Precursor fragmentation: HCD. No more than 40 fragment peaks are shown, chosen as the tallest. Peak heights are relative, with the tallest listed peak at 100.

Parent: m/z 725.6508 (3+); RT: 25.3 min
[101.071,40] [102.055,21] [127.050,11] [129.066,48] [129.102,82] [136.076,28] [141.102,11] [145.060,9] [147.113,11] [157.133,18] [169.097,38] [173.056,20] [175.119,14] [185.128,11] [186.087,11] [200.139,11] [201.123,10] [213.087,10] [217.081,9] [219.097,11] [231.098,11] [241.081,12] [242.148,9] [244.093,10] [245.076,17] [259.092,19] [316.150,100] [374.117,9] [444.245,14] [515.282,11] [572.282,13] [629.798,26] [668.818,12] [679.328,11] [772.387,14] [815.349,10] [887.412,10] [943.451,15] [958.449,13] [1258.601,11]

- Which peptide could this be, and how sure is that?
  GAGDGSDEEVDGKADGAEAKPAE
Reliability: secure, 99%

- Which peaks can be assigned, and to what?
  {"y3": 316.15, "b2": 129.07, "a2": 101.07, "int. PA": 169.10, "y13(2+)": 629.80, "immonium E": 102.06, "int. GD": 173.06, "int. EE": 259.09, "int. DE": 245.08, "y4": 444.25, "y8": 772.39, "y12(2+)": 572.28, "y10": 958.45, "int. EE-H2O": 241.08, "b3": 186.09, "y2": 219.10, "int. KA": 200.14, "int. PA-CO": 141.10, "int. EE-CO": 231.10, "y14(2+)": 679.33, "int. GS-H2O": 127.05, "y5": 515.28, "y9": 887.41, "int. AGD": 244.09, "int. GS": 145.06, "int. DE-CO": 217.08, "int. DEE": 374.12}